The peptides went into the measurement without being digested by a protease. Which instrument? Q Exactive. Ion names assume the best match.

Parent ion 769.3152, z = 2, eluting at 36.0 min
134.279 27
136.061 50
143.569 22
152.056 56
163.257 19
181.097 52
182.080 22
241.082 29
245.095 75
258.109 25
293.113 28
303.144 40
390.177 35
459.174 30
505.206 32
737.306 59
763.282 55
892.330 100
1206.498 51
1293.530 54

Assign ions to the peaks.
303.144 (y2), 390.177 (y3), 505.206 (y4), 763.282 (y6), 892.330 (y7), 1206.498 (y10), 1293.530 (y11), 245.095 (b2), 181.097 (b2-CH4SO), 737.306 (precursor-CH4SO^2)

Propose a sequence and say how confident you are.
* M(+15.99)PSSNIEEEDSHF - 0.99

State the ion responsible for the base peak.
The peak at m/z 892.330 comes from y7, that is, the last 7 residues (EEEDSHF), charge 1+.

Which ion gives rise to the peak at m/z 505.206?
The peak at m/z 505.206 is assigned to y4, which represents the last 4 residues (DSHF), charge 1+.

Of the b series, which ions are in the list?
b2.

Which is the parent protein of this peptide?
Keratinocyte-associated transmembrane protein 2 (KCT2, Q8NC54), residues 187 to 199.